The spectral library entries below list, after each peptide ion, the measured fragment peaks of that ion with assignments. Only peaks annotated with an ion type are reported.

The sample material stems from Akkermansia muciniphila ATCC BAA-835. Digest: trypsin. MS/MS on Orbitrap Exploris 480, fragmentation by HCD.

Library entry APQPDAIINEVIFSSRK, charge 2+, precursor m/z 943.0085
101.071 96 imm(Q)
120.081 14 imm(F)
129.102 38 y1-H2O
141.102 34 a2
169.097 34 b2
226.119 35 int PQ
279.145 15 b3-H2O
284.123 20 int PDA
297.155 29 b3
397.208 16 int PDAI
477.280 15 y4
509.235 19 b5
580.271 14 b6
624.346 28 y5
665.363 8 a7
693.354 20 b7
737.433 21 y6
786.422 11 y14-NH3^2
794.939 61 y14^2
795.440 87 y14^2 M+1
806.450 9 b8
836.491 19 y7
849.963 22 y15-H2O^2
850.461 48 y15-NH3^2
907.500 17 y16^2
907.996 30 y16^2 M+1
933.999 8 parent-H2O^2
934.506 24 parent-NH3^2
965.546 16 y8
1079.585 47 y9
1192.668 61 y10
1305.753 22 y11
1376.791 16 y12
1491.828 8 y13
1492.823 8 y13 M+1
1588.871 85 y14
1589.874 100 y14 M+1
Conf.: 90%

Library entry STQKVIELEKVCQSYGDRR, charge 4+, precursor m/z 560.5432
101.071 30 imm(Q)
102.055 24 imm(E)
136.076 24 imm(Y)
161.092 22 a2
166.114 40 y2^2
171.076 18 b2-H2O
175.119 34 y1
185.165 26 int VI-CO
189.087 20 b2
213.160 18 int VI
331.220 21 y2
404.538 18 y10^3
485.246 21 y12^3
492.719 40 y8^2
538.788 16 y18^4
539.035 17 y18^4 M+1
542.253 100 y9^2
544.311 19 b5
556.043 33 parent-H2O^4
556.289 30 parent-NH3^4
565.955 22 y14^3
598.981 26 y15^3
606.302 75 y10^2
641.677 47 y16^3
670.824 72 y11^2
727.365 48 y12^2
783.378 15 y13-NH3^2
786.443 17 b7
791.886 70 y13^2
848.428 57 y14^2
897.967 38 y15^2
Conf.: 99%

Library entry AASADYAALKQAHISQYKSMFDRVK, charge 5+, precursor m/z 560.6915
110.071 10 imm(H)
115.087 100 a2
129.102 50 y1-H2O
130.086 8 y1-NH3
131.081 53 int AS-CO
136.076 34 imm(Y)
143.082 54 b2
147.113 13 y1
159.076 40 int AS
251.103 17 int DY-CO
274.104 36 int SAD
279.099 8 int DY
350.132 13 int ADY
402.282 8 y3
441.729 8 y7^2
557.291 7 parent-NH3^5
656.016 20 y16^3
664.379 17 y5
693.713 19 y17^3
694.851 25 y11^2
717.389 41 y18^3
741.069 56 y19^3
751.399 17 y12^2
795.424 43 y6
819.929 11 y13^2
833.771 47 y21^3
855.442 13 y14^2
857.448 15 y22^3
882.456 34 y7
910.960 7 y15-NH3^2
919.481 18 y15^2
983.516 13 y16^2
Conf.: 99%

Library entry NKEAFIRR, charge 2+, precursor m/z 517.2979
112.087 6 imm(R-NH3)
175.119 44 y1
225.135 3 b2-H2O
226.118 13 b2-NH3
243.145 13 b2
331.709 13 y5^2
354.176 4 b3-H2O
355.162 3 b3-NH3
372.186 11 b3
387.229 2 y6-H2O^2
396.229 7 y6^2
427.279 2 y3-NH3
443.226 4 b4
444.303 3 y3
451.762 7 y7-NH3^2
460.277 15 y7^2
488.298 3 int AFIR
508.295 9 parent-H2O^2
508.785 100 parent-NH3^2
574.344 6 y4-NH3
590.295 2 b5
591.375 4 y4
645.383 19 y5-NH3
662.411 18 y5
774.427 25 y6-NH3
791.451 23 y6
831.481 2 a7
842.457 2 b7-NH3
859.477 20 b7
Conf.: 99%